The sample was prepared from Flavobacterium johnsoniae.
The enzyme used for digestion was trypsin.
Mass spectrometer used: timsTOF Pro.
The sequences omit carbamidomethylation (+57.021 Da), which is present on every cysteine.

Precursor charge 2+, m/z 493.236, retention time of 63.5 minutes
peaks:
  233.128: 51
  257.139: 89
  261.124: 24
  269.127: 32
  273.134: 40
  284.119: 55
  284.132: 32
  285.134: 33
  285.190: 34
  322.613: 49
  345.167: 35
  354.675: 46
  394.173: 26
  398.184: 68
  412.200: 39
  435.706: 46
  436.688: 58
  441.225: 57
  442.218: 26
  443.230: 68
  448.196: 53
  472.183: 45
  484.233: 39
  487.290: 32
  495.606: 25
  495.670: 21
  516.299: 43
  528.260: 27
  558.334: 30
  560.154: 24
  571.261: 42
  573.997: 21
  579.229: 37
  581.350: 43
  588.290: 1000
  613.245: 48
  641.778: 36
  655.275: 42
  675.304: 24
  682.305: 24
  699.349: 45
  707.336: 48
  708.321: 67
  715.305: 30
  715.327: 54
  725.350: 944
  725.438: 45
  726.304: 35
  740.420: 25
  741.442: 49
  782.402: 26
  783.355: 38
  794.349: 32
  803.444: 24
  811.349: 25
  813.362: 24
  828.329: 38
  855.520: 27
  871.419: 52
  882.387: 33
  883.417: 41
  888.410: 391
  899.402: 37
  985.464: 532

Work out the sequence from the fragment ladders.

The precursor at m/z 493.236, charge 2+, has a neutral mass of 984.457 Da.

Beginning at water plus a proton (19.018), read the y ions from the C-terminus:
y? 441.225: +422.207 = an open gap
y? 588.290: +147.065 = F
y? 725.350: +137.060 = H
y? 888.410: +163.060 = Y
From the final y ion to the whole peptide (MH+): 97.05 = P

Reading the b ions from the N-terminus, with a proton (1.007) as the start:
b2 261.124: +260.117 = a gap (could be L/I + M(+15.99), or P + Y, in either order)
b3 398.184: +137.060 = H
b5 682.305: +284.121 = a gap (could be F + H, in either order)
b6 811.349: +129.044 = E
The gap from the last b ion to the whole peptide (MH+, less water) is 156.11, which corresponds to R

The complement of y 441.225 lies 137.06 from b 682.305: H

The match is the peptide PYHFHER. Its calculated mass is 984.457 Da.

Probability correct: 0.99
Interpreted peaks:
a2+ 233.128
internal-HF-CO 257.139
b2+ 261.124
b4++ 273.134
internal-HF 285.134
b3+ 398.184
y6-H2O++ 435.706
y3+ 441.225
internal-YHF 448.196
parent-H2O++ 484.233
y4-NH3+ 571.261
y4+ 588.290
b5+ 682.305
y5-H2O+ 707.336
y5-NH3+ 708.321
y5+ 725.350
a6+ 783.355
b6+ 811.349
y6+ 888.410
parent+ 985.464